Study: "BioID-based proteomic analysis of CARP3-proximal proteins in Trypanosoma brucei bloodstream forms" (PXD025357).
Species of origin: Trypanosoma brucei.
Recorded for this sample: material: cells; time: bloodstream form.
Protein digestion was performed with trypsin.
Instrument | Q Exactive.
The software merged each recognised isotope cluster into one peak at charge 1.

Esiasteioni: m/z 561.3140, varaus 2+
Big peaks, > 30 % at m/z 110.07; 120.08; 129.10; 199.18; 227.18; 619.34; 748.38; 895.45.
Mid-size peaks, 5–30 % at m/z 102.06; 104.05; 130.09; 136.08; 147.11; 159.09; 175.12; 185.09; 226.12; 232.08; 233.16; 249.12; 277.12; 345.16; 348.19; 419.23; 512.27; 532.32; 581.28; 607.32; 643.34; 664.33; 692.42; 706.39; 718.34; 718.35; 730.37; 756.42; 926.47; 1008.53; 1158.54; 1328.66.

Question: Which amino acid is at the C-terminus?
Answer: It is lysine (K).

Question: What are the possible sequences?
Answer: LLFESIANSK, probability 99%

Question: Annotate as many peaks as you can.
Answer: 147.11: y1 | 348.19: y3 | 419.23: y4 | 619.34: y6 | 748.38: y7 | 895.45: y8 | 1008.53: y9 | 227.18: b2 | 129.10: y1-H2O | 130.09: y1-NH3 | 730.37: y7-H2O | 756.42: b7-H2O | 199.18: a2 | 249.12: internal-FE-CO | 277.12: internal-FE | 102.06: E immonium | 120.08: F immonium

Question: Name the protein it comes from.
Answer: Clathrin coat assembly protein, putative (Tb11.02.2410, Q385T8), residues 268 to 277.

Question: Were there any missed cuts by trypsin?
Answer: None.